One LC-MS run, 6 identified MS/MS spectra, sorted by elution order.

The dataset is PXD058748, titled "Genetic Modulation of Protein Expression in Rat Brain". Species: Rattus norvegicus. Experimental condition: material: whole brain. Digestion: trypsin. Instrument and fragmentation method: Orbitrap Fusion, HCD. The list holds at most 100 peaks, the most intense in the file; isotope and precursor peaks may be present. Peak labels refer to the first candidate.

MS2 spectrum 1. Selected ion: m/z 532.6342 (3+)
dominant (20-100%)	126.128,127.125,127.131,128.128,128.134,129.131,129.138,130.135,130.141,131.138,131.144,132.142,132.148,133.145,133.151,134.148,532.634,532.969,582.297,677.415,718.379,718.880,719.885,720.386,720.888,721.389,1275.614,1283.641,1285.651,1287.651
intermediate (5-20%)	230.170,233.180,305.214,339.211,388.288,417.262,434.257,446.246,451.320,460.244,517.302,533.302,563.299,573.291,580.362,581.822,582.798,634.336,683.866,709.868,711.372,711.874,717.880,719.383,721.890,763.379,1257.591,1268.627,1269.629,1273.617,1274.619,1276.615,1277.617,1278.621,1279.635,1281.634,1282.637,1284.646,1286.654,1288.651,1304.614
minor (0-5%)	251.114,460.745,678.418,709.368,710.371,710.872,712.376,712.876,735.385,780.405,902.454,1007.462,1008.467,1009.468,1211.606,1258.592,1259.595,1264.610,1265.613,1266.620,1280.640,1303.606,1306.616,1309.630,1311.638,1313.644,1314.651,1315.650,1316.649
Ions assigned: reporter ion at 126.128 | reporter ion at 127.125 | reporter ion at 127.131 | reporter ion at 128.128 | reporter ion at 128.134 | reporter ion at 129.131 | reporter ion at 129.138 | reporter ion at 130.135 | reporter ion at 130.141 | reporter ion at 131.138 | reporter ion at 131.144 | reporter ion at 132.142 | reporter ion at 132.148 | reporter ion at 133.145 | reporter ion at 133.151 | reporter ion at 134.148 | cleaved tag at 305.214 | y3 2+ at 339.211 | y4 2+ at 417.262 | b1 at 434.257 | y1 at 451.320 | b5 2+ at 460.244 | b5 2+ isotope at 460.745 | y6 2+ at 517.302 | parent 3+ at 532.634 | parent 3+ isotope at 532.969 | parent 3+ 2nd isotope at 533.302 | b2 at 563.299 | b7 2+ at 573.291 | y2 at 580.362 | y7 2+ at 581.822 | b3 at 634.336 | y3 at 677.415 | y3 isotope at 678.418 | a4 at 735.385 | b4 at 763.379 | b5-NH3 at 902.454
Ranking: {"[+304.2071]-EEAERPEK[+304.2071]": 0.99}
Monoisotopic mass: 1594.8812 Da
Bond coverage: 7 of 7
Residues whose order the peaks leave open: none

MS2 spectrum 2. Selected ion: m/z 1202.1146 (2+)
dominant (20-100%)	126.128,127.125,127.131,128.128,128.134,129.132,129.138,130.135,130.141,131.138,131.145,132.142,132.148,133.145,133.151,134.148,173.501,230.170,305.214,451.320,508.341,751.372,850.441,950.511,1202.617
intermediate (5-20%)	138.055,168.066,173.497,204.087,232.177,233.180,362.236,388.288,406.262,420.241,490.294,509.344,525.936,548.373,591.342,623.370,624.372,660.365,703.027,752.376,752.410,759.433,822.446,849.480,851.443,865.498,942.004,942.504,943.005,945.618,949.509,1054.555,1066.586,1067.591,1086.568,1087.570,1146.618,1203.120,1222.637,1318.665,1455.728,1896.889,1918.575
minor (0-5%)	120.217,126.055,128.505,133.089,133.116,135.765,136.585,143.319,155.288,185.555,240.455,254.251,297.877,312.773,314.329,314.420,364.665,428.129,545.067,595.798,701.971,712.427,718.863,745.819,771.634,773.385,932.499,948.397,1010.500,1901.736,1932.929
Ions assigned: reporter ion at 126.128 | reporter ion at 127.125 | reporter ion at 127.131 | reporter ion at 128.128 | reporter ion at 128.134 | reporter ion at 129.132 | reporter ion at 129.138 | reporter ion at 130.135 | reporter ion at 130.141 | reporter ion at 131.138 | reporter ion at 131.145 | reporter ion at 132.142 | reporter ion at 132.148 | reporter ion at 133.145 | reporter ion at 133.151 | reporter ion at 134.148 | cleaved tag at 305.214 | b1 at 362.236 | y1 at 451.320 | b2 at 490.294 | y2 at 508.341 | y2 isotope at 509.344 | b3 at 591.342 | y3 at 623.370 | y10-H2O 2+ at 718.863 | b4 at 751.372 | b4 isotope at 752.376 | y4 at 752.410 | a5 at 822.446 | b5 at 850.441 | b5 isotope at 851.443 | y5 at 865.498 | b6 at 949.509 | b7 at 1086.568 | b7 isotope at 1087.570
Ranking: {"[+304.2071]-GQTC[+57.0215]VVHYTGMLEDGK[+304.2071]": 0.99}
Monoisotopic mass: 2402.2219 Da
Bond coverage: 12 of 15
Residues whose order the peaks leave open: Y8-M11

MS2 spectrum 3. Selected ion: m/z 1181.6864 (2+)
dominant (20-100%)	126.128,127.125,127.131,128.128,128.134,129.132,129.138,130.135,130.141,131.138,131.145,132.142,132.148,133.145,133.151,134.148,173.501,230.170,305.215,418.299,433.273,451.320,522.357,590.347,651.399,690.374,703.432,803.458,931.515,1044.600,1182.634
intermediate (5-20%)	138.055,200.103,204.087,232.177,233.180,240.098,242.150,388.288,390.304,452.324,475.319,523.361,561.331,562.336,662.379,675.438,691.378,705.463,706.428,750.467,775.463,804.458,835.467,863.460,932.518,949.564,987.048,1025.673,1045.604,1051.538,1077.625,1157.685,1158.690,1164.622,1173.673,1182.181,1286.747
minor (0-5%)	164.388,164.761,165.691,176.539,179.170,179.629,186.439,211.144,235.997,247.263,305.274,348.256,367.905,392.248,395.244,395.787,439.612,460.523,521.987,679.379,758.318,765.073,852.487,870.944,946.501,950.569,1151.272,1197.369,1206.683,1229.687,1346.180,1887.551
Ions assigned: reporter ion at 126.128 | reporter ion at 127.125 | reporter ion at 127.131 | reporter ion at 128.128 | reporter ion at 128.134 | reporter ion at 129.132 | reporter ion at 129.138 | reporter ion at 130.135 | reporter ion at 130.141 | reporter ion at 131.138 | reporter ion at 131.145 | reporter ion at 132.142 | reporter ion at 132.148 | reporter ion at 133.145 | reporter ion at 133.151 | reporter ion at 134.148 | cleaved tag at 305.215 | b1 at 433.273 | y1 at 451.320 | y1 isotope at 452.324 | y2 at 522.357 | y2 isotope at 523.361 | b2 at 561.331 | b2 isotope at 562.336 | y3 at 651.399 | a3 at 662.379 | b3 at 690.374 | b3 isotope at 691.378 | y4 at 750.467 | a4 at 775.463 | b4 at 803.458 | b4 isotope at 804.458 | b5 at 931.515 | b5 isotope at 932.518 | y6 at 949.564 | y6 isotope at 950.569 | b6 at 1044.600 | b6 isotope at 1045.604 | y7 at 1077.625 | b7 at 1157.685 | b7 isotope at 1158.690
Ranking: {"[+304.2071]-QQEIQLLQQAQVEAK[+304.2071]": 0.99}
Monoisotopic mass: 2361.3513 Da
Bond coverage: 13 of 14
Residues whose order the peaks leave open: A10-Q11

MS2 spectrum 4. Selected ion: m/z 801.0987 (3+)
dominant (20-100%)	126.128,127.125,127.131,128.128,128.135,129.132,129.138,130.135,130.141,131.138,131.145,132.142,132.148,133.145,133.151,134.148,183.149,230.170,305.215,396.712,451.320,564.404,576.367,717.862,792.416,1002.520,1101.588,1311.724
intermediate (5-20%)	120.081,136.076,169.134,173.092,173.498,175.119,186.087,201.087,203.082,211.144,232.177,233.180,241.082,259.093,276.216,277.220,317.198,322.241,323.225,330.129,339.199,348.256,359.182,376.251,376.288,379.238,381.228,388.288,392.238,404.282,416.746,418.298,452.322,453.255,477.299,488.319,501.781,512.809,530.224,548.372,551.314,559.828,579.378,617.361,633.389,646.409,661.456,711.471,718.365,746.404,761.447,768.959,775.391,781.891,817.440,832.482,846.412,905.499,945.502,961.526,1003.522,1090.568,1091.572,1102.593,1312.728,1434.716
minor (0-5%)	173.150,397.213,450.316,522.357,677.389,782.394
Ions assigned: reporter ion at 126.128 | reporter ion at 127.125 | reporter ion at 127.131 | reporter ion at 128.128 | reporter ion at 128.135 | reporter ion at 129.132 | reporter ion at 129.138 | reporter ion at 130.135 | reporter ion at 130.141 | reporter ion at 131.138 | reporter ion at 131.145 | reporter ion at 132.142 | reporter ion at 132.148 | reporter ion at 133.145 | reporter ion at 133.151 | reporter ion at 134.148 | y1 at 175.119 | cleaved tag at 305.215 | AEE internal at 330.129 | a1 at 348.256 | b1 at 376.251 | b2 at 477.299 | y4 at 488.319 | a3 at 548.372 | b3 at 576.367 | y5 at 617.361 | b4 at 633.389 | y6 at 746.404 | b5 at 761.447 | y7 at 817.440 | b6 at 832.482 | y8 at 945.502 | b7 at 961.526 | y9 at 1002.520 | y9 isotope at 1003.522 | b8 at 1090.568 | b8 isotope at 1091.572 | y10 at 1101.588 | y10 isotope at 1102.593 | y12 at 1311.724 | y12 isotope at 1312.728
Ranking: {"[+304.2071]-ATVGQAEEPIVGQAEETVLR": 0.99}
Monoisotopic mass: 2400.2821 Da
Bond coverage: 16 of 19
Residues whose order the peaks leave open: P9-I10, T17-L19

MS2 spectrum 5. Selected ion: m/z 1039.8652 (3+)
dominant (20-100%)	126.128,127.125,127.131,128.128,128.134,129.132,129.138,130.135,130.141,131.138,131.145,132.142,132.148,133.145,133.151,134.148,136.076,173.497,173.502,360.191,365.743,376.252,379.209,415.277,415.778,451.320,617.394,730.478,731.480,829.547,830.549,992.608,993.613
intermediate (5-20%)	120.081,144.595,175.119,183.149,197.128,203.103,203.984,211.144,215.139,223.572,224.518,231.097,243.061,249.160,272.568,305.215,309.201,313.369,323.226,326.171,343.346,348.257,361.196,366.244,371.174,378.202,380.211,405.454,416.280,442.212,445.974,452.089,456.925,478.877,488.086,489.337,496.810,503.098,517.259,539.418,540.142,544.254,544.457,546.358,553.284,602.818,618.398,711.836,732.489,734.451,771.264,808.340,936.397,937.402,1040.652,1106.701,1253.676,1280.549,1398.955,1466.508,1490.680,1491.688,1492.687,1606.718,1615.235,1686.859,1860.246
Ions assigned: imm F at 120.081 | reporter ion at 126.128 | reporter ion at 127.125 | reporter ion at 127.131 | reporter ion at 128.128 | reporter ion at 128.134 | reporter ion at 129.132 | reporter ion at 129.138 | reporter ion at 130.135 | reporter ion at 130.141 | reporter ion at 131.138 | reporter ion at 131.145 | reporter ion at 132.142 | reporter ion at 132.148 | reporter ion at 133.145 | reporter ion at 133.151 | reporter ion at 134.148 | imm Y at 136.076 | y1 at 175.119 | cleaved tag at 305.215 | IDP internal at 326.171 | a1 at 348.257 | YIT-H2O internal at 360.191 | y3-H2O at 361.196 | PIC[+57.0215] internal at 371.174 | b1 at 376.252 | YIT internal at 378.202 | y3 at 379.209 | y3 isotope at 380.211 | PIC[+57.0215]A internal at 442.212 | b2 at 489.337 | b3 at 546.358 | b4 at 617.394 | b4 isotope at 618.398 | b5 at 730.478 | b5 isotope at 731.480 | b5 2nd isotope at 732.489 | y7-CH4SO at 808.340 | b6 at 829.547 | b6 isotope at 830.549 | y8-CH4SO at 936.397 | y8-CH4SO isotope at 937.402 | b7 at 992.608 | b7 isotope at 993.613 | y11-CH4SO at 1280.549 | y13-CH4SO at 1490.680 | y13-CH4SO isotope at 1491.688 | y13-CH4SO 2nd isotope at 1492.687
Ranking: {"[+304.2071]-ALGAIVYITEIDPIC[+57.0215]ALQAC[+57.0215]M[+15.9949]DGFR": 0.90}
Monoisotopic mass: 3116.5669 Da
Bond coverage: 9 of 24
Residues whose order the peaks leave open: I8-D22, G23-F24

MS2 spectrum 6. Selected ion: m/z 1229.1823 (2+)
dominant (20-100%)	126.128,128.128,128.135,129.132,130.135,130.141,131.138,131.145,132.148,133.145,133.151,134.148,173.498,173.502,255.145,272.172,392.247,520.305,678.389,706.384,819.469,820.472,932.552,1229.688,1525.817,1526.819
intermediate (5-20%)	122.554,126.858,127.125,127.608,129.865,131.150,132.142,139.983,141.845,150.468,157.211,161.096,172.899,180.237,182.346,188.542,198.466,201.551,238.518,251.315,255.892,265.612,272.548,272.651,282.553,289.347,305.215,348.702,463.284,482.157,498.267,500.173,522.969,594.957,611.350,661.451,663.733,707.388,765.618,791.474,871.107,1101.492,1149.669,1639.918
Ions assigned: reporter ion at 126.128 | reporter ion at 127.125 | reporter ion at 128.128 | reporter ion at 128.135 | reporter ion at 129.132 | reporter ion at 130.135 | reporter ion at 130.141 | reporter ion at 131.138 | reporter ion at 131.145 | reporter ion at 131.150 | reporter ion at 132.142 | reporter ion at 132.148 | reporter ion at 133.145 | reporter ion at 133.151 | reporter ion at 134.148 | y2-NH3 at 255.145 | y2 at 272.172 | cleaved tag at 305.215 | b1 at 392.247 | b2 at 463.284 | y4 at 498.267 | b3 at 520.305 | y5 at 611.350 | a4 at 678.389 | b4 at 706.384 | b4 isotope at 707.388 | a5 at 791.474 | b5 at 819.469 | b5 isotope at 820.472 | b6 at 932.552 | y13 at 1525.817 | y13 isotope at 1526.819
Ranking: {"[+304.2071]-SAGWIIPIGLLFC[+57.0215]NLPEPR": 0.99}
Monoisotopic mass: 2456.3575 Da
Bond coverage: 9 of 18
Residues whose order the peaks leave open: P7-N14, P16-E17, P18-R19